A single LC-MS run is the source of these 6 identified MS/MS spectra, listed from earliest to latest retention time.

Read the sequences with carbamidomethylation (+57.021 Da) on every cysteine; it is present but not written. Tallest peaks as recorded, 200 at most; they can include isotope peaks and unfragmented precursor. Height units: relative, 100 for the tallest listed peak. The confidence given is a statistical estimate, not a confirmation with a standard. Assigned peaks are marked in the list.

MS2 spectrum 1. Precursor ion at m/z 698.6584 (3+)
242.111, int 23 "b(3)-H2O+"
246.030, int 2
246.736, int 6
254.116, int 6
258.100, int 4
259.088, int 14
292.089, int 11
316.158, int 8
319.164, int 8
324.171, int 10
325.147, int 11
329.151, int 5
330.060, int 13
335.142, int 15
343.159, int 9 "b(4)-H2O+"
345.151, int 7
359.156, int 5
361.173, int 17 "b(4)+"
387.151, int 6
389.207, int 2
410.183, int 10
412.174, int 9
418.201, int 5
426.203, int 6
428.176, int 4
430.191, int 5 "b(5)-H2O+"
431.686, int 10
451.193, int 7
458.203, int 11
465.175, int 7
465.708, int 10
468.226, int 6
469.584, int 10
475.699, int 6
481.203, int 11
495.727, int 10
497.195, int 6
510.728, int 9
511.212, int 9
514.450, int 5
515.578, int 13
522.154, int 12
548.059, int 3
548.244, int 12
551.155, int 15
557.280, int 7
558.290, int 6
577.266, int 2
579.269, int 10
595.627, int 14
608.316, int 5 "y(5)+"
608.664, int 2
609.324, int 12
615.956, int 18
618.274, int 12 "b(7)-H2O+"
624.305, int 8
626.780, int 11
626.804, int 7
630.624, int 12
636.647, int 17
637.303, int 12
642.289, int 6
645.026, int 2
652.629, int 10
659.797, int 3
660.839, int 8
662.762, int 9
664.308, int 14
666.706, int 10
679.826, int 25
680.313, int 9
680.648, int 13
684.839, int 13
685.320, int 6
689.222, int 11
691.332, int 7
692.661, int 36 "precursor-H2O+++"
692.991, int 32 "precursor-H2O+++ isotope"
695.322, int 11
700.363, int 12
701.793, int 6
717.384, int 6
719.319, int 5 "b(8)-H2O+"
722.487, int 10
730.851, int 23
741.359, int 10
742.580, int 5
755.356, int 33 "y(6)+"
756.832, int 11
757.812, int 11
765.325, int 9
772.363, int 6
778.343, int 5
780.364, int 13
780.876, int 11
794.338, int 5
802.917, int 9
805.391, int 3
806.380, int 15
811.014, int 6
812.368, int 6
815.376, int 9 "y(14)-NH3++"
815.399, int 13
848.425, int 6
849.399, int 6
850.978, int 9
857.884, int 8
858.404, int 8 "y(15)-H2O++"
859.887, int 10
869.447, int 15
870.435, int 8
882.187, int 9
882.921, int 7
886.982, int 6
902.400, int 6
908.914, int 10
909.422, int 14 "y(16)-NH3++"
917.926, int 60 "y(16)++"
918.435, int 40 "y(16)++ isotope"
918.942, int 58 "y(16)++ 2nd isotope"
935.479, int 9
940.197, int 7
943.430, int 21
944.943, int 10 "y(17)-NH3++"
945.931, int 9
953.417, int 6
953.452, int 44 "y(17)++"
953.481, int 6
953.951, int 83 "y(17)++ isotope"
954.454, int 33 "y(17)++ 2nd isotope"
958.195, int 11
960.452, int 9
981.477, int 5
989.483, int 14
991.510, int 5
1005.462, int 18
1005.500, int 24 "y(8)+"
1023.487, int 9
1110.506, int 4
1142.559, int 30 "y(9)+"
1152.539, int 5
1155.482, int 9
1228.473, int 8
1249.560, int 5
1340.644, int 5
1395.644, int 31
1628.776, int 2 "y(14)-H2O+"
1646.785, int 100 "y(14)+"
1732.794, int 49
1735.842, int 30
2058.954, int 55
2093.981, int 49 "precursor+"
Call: STATSSTTSQHHIM[Oxidation]GVYNR
ID confidence: 0.90
Mods: oxidation on M14; Calculated monoisotopic mass: 2092.9596 Da; Precursor error: -3.0 ppm; Cleavages seen: 8 of 18; Protein: Acetylornithine aminotransferase 2 (argD2, Q9A652)

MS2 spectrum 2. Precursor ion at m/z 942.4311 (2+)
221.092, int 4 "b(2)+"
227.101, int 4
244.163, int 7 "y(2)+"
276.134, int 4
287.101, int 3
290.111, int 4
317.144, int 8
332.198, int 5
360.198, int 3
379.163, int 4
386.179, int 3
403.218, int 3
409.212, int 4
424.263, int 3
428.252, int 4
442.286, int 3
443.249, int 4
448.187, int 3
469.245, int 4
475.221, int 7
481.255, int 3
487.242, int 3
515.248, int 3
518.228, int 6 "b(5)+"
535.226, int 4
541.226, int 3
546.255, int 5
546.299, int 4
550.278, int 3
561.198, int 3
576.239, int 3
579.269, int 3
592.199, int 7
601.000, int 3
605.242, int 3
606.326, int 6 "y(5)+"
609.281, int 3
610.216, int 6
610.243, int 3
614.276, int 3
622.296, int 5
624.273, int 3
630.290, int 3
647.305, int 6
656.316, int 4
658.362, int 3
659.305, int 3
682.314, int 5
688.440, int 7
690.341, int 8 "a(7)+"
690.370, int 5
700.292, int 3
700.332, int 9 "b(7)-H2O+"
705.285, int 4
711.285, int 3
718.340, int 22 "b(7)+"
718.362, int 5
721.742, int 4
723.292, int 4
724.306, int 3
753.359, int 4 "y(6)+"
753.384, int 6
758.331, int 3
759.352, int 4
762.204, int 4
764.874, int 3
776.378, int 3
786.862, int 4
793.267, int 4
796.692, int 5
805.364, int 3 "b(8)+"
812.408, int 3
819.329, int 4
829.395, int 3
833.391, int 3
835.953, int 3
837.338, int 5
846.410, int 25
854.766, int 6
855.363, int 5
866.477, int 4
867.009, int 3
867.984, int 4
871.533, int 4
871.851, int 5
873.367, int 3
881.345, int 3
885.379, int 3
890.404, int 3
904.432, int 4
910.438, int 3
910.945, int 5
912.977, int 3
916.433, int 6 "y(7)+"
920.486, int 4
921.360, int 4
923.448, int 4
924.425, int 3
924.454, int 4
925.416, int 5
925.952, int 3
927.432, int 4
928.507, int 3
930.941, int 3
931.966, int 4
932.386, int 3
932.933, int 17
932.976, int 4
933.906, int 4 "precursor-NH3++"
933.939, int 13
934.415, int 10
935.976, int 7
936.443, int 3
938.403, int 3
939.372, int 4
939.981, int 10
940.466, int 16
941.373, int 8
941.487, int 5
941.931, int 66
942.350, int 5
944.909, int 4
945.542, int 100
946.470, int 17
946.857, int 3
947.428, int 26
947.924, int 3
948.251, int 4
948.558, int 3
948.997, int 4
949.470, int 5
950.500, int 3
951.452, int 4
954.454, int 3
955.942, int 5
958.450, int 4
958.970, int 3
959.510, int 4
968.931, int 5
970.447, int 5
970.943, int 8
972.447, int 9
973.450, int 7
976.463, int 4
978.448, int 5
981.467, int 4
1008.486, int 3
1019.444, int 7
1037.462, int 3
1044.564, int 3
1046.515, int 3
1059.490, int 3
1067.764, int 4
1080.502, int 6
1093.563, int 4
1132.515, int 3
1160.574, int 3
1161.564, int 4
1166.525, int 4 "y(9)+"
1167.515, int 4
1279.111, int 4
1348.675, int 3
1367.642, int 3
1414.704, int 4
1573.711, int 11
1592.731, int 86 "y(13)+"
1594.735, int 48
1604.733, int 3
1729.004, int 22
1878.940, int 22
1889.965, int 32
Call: YGAPESLSYYM[Oxidation]FQSPK
ID confidence: 0.99
Mods: oxidation on M11; Calculated monoisotopic mass: 1882.8448 Da; Precursor error: +1.5 ppm; Cleavages seen: 9 of 15; Protein: Lysine--tRNA ligase (lysS, B8GXH3)
Likely co-fragmented peptide: MFTDDLNTVAQTADGQR, charge 2, m/z 941.93; its peaks: 360.198 is y(3)+; 610.216 is b(5)+; 846.410 is y(8)+; 1037.462 is b(9)+

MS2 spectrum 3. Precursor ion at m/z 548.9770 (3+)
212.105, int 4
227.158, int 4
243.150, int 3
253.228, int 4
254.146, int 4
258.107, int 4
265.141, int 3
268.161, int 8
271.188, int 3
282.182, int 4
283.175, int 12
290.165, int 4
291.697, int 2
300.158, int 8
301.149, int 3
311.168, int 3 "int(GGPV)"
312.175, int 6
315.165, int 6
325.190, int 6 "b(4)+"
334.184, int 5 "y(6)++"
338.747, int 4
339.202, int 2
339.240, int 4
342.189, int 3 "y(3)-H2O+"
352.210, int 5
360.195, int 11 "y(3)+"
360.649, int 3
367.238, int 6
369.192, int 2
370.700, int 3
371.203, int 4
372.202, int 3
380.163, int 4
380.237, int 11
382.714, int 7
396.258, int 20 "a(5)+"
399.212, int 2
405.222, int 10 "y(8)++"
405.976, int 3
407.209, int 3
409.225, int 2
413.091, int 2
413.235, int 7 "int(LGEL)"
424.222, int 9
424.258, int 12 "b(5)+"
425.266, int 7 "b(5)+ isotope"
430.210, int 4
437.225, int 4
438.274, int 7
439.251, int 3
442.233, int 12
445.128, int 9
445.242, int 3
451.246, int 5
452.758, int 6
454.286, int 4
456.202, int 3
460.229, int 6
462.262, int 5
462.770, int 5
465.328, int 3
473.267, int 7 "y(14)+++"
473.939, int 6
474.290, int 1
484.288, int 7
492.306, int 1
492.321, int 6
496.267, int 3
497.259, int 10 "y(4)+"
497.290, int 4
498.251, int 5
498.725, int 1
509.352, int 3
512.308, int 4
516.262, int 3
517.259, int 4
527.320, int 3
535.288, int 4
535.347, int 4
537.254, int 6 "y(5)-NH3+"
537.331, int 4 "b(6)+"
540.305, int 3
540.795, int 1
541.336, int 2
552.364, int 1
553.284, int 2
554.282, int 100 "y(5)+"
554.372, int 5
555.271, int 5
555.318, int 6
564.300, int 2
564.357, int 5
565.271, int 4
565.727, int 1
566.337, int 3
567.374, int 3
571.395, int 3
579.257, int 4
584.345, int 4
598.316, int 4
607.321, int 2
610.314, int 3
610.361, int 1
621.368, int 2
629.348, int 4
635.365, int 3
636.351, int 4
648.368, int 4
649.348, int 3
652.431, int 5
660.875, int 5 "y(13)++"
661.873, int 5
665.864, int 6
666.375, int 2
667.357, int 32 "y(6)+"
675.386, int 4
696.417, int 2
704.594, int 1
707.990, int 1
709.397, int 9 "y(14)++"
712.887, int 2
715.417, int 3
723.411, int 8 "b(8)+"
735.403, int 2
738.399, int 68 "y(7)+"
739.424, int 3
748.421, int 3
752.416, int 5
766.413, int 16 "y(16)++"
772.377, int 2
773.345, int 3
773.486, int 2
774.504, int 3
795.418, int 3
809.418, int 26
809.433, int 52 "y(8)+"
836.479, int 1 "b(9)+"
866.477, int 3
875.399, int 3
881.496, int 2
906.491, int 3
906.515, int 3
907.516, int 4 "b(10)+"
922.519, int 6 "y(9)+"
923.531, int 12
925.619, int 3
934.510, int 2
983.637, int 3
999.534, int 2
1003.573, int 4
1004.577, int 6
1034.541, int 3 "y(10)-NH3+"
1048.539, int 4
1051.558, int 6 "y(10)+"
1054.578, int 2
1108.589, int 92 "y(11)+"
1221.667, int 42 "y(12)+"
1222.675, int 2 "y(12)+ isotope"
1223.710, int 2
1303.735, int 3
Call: IGGPVLGELAAIGHANR
ID confidence: 0.99
Mods: none; Calculated monoisotopic mass: 1643.9107 Da; Precursor error: -1.0 ppm; Cleavages seen: 13 of 16; Protein: TonB-dependent receptor (CCNA_00138, A0A0H3C625)

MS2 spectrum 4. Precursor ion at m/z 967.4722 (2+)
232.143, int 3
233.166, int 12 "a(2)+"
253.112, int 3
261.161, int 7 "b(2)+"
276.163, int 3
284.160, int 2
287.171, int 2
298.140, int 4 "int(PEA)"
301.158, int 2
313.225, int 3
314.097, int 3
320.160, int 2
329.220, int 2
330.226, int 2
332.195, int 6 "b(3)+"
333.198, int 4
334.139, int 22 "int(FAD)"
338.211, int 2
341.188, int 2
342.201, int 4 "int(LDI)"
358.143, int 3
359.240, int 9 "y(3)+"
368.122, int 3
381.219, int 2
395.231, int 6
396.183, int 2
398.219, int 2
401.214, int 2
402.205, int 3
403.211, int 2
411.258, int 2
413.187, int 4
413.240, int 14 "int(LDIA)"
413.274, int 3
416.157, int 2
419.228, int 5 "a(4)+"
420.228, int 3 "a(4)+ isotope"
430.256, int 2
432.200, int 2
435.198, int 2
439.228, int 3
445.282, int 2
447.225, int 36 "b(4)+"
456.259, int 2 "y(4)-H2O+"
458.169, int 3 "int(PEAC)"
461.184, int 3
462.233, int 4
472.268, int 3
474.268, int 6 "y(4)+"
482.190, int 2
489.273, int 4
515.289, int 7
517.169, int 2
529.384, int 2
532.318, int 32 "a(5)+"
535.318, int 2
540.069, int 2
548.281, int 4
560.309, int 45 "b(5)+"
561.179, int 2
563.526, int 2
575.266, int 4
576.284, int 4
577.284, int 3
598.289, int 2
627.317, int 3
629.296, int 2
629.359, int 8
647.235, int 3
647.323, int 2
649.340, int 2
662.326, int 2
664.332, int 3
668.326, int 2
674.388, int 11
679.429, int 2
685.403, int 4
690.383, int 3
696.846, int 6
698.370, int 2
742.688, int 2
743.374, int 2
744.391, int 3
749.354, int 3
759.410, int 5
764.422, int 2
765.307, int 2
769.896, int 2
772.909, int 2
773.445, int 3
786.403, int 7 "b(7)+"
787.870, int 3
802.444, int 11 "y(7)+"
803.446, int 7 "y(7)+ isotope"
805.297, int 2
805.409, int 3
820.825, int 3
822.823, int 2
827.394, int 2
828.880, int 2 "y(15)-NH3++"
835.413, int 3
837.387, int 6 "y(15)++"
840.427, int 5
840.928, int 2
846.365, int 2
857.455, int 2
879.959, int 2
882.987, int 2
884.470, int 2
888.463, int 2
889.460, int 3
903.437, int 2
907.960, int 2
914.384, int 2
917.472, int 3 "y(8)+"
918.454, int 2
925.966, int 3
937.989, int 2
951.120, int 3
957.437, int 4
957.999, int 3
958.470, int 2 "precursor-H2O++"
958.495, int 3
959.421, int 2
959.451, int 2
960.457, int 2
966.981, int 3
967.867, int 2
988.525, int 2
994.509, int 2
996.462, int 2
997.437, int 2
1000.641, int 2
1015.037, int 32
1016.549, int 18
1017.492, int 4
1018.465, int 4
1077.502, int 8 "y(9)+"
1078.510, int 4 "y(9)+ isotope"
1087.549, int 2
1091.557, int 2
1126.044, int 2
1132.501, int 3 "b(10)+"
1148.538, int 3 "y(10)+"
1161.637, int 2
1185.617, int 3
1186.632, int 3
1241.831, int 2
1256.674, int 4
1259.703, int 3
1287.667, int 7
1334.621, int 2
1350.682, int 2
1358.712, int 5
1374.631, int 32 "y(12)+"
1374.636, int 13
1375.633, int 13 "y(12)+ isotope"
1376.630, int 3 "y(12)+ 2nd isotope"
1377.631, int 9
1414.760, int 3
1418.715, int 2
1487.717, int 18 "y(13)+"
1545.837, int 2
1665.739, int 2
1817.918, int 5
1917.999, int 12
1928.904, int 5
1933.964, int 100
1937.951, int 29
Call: LFADLPEACDNTLDIAR
ID confidence: 0.99
Mods: only the fixed ones; Calculated monoisotopic mass: 1932.9251 Da; Precursor error: +2.4 ppm; Cleavages seen: 10 of 16; Protein: DNA polymerase III subunit alpha (dnaE1, B8GWS6)

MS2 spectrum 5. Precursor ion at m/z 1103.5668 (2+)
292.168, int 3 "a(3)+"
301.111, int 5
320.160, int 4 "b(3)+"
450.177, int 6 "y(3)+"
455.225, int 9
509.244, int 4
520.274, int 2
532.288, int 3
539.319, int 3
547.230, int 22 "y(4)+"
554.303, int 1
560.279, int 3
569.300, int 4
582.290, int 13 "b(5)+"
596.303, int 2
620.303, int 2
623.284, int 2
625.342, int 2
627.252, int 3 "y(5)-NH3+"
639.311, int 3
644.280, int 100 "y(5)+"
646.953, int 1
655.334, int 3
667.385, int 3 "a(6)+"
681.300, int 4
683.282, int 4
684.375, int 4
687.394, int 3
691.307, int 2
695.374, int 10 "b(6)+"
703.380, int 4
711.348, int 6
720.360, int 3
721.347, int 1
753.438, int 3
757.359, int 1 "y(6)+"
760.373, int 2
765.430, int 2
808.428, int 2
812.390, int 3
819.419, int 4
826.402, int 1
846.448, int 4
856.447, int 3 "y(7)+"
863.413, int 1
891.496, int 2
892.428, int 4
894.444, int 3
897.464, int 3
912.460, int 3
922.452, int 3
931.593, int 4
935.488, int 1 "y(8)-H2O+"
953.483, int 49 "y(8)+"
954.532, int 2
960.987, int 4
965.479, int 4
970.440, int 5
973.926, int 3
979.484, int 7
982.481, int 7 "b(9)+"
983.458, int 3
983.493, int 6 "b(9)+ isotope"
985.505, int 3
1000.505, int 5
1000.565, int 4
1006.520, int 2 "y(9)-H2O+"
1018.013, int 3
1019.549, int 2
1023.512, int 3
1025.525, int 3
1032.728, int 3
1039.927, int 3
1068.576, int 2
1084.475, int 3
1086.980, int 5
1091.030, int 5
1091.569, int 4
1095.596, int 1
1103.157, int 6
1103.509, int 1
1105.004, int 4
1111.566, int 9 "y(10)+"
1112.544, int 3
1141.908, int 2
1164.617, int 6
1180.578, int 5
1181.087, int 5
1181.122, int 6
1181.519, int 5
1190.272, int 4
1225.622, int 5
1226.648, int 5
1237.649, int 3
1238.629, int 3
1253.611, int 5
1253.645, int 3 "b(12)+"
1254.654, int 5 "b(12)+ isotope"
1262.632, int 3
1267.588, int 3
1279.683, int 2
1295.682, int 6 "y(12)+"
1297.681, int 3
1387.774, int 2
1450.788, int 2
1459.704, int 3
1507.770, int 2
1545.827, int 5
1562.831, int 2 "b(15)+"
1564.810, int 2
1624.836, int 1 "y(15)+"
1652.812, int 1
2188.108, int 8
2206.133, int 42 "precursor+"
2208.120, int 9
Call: YVGYVLSEALSAPVLPPDCR
ID confidence: 0.99
Mods: only the fixed ones; Calculated monoisotopic mass: 2205.1140 Da; Precursor error: +2.3 ppm; Cleavages seen: 12 of 19; Protein: NlpC/P60 family protein (CCNA_03031, A0A0H3CC60)

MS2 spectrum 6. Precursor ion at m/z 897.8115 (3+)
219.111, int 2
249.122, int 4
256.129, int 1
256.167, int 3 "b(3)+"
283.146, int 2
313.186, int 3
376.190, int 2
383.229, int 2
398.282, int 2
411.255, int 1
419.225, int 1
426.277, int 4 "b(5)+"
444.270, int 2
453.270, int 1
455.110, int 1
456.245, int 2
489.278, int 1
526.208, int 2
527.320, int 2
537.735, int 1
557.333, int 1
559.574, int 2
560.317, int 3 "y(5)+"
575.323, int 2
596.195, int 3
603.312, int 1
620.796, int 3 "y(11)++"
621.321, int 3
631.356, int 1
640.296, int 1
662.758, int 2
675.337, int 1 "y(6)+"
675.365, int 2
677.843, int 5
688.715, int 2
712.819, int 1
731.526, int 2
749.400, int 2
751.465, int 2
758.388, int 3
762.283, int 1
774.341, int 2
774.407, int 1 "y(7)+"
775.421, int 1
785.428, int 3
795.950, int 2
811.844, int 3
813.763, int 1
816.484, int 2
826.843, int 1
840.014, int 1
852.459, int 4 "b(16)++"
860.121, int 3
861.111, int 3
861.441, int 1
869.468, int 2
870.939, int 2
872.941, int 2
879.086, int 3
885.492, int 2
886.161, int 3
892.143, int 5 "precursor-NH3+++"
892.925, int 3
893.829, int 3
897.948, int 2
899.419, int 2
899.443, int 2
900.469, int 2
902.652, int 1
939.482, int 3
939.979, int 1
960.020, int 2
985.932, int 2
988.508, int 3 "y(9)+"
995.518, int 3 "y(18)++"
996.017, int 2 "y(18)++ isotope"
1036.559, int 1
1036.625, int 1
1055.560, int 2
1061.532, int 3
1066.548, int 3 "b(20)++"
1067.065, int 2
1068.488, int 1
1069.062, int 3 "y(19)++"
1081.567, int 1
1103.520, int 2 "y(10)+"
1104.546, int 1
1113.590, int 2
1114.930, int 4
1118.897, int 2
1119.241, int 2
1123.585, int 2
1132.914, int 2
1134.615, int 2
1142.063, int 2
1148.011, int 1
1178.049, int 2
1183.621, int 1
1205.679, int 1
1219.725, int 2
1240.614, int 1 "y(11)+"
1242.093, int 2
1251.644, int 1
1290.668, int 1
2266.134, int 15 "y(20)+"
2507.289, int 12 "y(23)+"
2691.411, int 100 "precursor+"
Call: LAAAVEFIHTATLLHDDVVDGSQLR
ID confidence: 0.90
Mods: none; Calculated monoisotopic mass: 2690.4028 Da; Precursor error: +3.7 ppm; Cleavages seen: 11 of 24; Protein: Octaprenyl diphosphate synthase (CCNA_02198, A0A0H3C986)

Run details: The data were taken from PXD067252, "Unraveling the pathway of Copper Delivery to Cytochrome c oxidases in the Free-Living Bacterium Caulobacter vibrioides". This one is from Caulobacter vibrioides NA1000. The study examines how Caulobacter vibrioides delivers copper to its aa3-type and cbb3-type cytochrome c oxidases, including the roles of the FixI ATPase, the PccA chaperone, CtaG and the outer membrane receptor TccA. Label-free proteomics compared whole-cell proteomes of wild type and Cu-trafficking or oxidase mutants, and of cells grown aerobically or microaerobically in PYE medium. Sample conditions: strain: NA1000; material: whole cells. The digesting enzyme was trypsin. The spectra were recorded on timsTOF Pro.